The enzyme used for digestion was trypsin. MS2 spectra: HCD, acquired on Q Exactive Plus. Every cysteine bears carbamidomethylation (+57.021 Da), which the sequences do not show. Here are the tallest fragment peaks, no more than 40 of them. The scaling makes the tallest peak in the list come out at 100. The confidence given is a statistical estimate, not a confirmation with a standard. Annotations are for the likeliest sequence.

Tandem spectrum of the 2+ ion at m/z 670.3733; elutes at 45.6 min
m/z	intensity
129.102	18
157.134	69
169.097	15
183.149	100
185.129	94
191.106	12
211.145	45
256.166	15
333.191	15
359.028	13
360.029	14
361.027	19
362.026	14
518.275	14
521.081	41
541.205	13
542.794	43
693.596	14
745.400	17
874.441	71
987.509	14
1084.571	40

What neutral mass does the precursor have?
1338.732 Da, the result of (m/z minus 1.00728) times 2.

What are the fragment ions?
y1-H2O = 129.102, a2 = 157.134, internal AP = 169.097, internal PI-CO = 183.149, b2 = 185.129, internal PI = 211.145, b3 = 256.166, y2 = 333.191, y4 = 518.275, y10++ = 542.794, y7 = 745.400, y8 = 874.441, y10 = 1084.571

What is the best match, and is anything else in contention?
  ALAPIEGAVGQWK (confidence 0.99)